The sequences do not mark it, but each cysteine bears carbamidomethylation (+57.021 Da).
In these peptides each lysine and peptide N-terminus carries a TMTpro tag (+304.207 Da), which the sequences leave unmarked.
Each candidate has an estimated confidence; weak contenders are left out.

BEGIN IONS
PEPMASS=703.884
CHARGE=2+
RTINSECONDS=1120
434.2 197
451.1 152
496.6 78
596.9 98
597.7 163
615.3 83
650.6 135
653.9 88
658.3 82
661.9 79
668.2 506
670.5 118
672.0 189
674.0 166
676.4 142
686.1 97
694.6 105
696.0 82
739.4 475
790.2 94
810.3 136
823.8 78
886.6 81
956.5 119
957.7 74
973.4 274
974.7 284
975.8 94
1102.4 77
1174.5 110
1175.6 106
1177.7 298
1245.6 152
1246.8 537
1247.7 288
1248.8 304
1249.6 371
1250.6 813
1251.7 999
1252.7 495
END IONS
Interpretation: EYAAGCK - 0.95
Chemical formula: C49[13C]14H101N11[15N]4O18S
Calculated mass: 1405.7521 Da
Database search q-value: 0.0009
Order taken from the database: A4-C6
Identified fragments: b1 = 434.2, b3 or y3 = 668.2, prec-H2O++ = 694.6, y4 = 739.4, y5 = 810.3, b6 = 956.5, y6 = 973.4

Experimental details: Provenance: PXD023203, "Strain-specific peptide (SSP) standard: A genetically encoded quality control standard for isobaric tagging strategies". The sample was obtained from Mus musculus. Conditions of this sample: material: liver; mixed channels: liver from 8 mouse strains (129S1/SvImJ, A/J, C57BL/6J, CAST/EiJ, NOD/ShiLtJ, NZO/HlLtJ, PWK/PhJ, WSB/EiJ). The digest was prepared with trypsin. Spectra from Orbitrap Eclipse, fragmentation method CID. MS2 resolution: low (0.5 m/z tolerance).